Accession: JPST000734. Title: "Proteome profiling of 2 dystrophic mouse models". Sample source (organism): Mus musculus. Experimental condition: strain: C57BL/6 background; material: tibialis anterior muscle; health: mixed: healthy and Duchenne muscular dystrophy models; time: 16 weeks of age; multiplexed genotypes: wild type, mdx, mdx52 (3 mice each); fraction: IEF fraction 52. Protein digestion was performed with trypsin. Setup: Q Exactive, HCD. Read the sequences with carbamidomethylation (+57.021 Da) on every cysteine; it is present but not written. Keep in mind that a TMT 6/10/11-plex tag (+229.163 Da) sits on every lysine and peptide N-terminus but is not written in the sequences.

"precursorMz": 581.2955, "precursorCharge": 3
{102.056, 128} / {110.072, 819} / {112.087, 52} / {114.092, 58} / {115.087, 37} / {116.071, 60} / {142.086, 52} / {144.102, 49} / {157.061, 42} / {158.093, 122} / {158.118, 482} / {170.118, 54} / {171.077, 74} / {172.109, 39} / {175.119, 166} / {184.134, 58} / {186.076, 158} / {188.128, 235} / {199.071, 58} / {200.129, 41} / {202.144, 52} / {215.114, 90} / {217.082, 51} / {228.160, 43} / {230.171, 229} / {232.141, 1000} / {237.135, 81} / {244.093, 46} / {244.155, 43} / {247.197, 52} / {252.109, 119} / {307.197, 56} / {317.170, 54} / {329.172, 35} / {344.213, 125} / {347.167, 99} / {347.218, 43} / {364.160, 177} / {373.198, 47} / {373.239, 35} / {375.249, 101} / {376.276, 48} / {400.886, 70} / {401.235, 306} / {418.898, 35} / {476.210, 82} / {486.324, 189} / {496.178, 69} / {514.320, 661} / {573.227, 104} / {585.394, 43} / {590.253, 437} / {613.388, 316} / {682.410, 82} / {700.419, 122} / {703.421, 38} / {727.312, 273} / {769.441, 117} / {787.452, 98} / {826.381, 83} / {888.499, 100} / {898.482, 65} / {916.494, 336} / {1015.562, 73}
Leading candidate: NGLVSSEVHNEDGR (confidence 99%)
Calculated mass: 1740.8594 Da; Share of listed intensity explained: 76%; Bonds covered: 13 of 13; Source protein: Transmembrane protein 106B (Tmem106b, Q80X71); Residues: 29-42; Species: Mus musculus
Ions assigned: Imm-E 102.056, Imm-H 110.072, Imm-R-17 112.087, y1-17 158.093, y1 175.119, internal SE-18 199.071, y2-17 215.114, internal SE 217.082, whole tag 230.171, y2 232.141, internal VH 237.135, internal NE 244.093, internal HN 252.109, b1 344.213, y3 347.167, y6(2+) 364.160, a2 373.239, b2 401.235, y4 476.210, a3 486.324, internal HNED 496.178, b3 514.320, y5-17 573.227, a4 585.394, y5 590.253, b4 613.388, b5-18 682.410, b5 700.419, y6 727.312, b6-18 769.441, b6 787.452, y7 826.381, a7 888.499, b7-18 898.482, b7 916.494, b8 1015.562